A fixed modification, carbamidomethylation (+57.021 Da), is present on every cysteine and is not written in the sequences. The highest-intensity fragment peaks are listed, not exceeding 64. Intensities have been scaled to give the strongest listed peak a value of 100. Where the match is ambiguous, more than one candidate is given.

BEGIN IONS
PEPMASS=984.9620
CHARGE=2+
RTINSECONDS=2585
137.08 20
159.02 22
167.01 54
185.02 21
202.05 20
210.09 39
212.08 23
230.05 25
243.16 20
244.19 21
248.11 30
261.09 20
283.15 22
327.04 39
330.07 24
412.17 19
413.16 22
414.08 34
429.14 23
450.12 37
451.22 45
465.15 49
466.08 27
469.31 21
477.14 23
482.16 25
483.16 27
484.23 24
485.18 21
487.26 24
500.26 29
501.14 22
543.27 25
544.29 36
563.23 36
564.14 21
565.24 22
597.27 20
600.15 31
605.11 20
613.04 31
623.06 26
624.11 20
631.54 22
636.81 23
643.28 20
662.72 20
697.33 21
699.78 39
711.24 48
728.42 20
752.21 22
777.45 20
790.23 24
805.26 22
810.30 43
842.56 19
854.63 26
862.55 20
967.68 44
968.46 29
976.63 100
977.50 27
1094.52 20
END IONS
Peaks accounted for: 202.05: a2, 212.08: b2-H2O, 230.05: b2, 248.11: y2, 327.04: b3-NH3, 413.16: b4-H2O, 414.08: b4-NH3, 450.12: y4, 500.26: b5-H2O, 563.23: y5, 613.04: y11++ or b6-H2O
Assignment: QTNSSLGGMDDSNVLTTTK (90%)
Theoretical neutral mass: 1967.9106 Da
Precursor error: -0.6 ppm
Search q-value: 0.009

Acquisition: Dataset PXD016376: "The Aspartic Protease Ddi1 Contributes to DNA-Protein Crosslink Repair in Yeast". Sample organism: Saccharomyces cerevisiae. Digestion: trypsin. How were the spectra acquired? On Orbitrap Fusion, using HCD. Expect fragment mass errors of up to 0.5 m/z.